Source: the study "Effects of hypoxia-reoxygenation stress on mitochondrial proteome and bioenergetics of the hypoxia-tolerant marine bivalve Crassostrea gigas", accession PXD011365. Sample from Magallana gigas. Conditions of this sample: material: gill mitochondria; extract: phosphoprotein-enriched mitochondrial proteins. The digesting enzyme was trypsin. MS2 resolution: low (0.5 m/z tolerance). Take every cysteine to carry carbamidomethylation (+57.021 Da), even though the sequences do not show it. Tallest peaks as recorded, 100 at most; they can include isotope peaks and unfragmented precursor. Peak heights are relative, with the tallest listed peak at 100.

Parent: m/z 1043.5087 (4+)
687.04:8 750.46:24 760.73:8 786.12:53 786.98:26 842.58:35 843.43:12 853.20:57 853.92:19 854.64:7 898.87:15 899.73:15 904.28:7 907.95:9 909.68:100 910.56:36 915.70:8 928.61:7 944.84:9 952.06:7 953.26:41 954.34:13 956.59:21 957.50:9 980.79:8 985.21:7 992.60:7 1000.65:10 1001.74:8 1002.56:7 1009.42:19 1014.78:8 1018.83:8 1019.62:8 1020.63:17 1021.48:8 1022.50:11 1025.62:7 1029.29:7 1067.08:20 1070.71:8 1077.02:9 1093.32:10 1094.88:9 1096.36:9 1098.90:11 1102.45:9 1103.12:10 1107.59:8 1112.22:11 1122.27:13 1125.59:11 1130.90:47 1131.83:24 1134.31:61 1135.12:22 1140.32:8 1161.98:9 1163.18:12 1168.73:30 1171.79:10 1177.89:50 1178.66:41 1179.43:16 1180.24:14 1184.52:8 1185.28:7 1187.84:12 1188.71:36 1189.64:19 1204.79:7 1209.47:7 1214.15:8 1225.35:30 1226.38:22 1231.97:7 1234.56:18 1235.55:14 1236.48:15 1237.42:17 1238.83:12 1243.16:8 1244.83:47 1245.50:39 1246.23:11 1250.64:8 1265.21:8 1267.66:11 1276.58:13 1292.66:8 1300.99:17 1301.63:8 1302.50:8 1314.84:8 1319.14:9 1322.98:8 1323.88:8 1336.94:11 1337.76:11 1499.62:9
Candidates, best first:
- AAAYALETGDHSLAQAIIDGANISLPHGTLMDSYDELGNR (prob. 90%)
Elemental formula: C179H280N50O63S
Error: +2.2 ppm
Matched intensity: 39%
Bond coverage: 10 of 39
Stretches of unproven order: A1-Q15, I18-D19, N22-I23, P26-D32, S33-R40
Matched peaks: 953.26 y8 | 853.20 y15++ | 909.68 y16++ | 1130.90 y21++ | 1244.83 y23++ | 1336.94 y25++ | 1499.62 b15 | 750.46 b15++ | 786.12 b16++ | 842.58 b17++ | 956.59 b19++ | 985.21 b20++ | 1020.63 b21++ | 1134.31 b23++ | 1177.89 b24++ | 1168.73 b24-H2O++ | 1225.35 b25-H2O++ | 954.34 y8 13C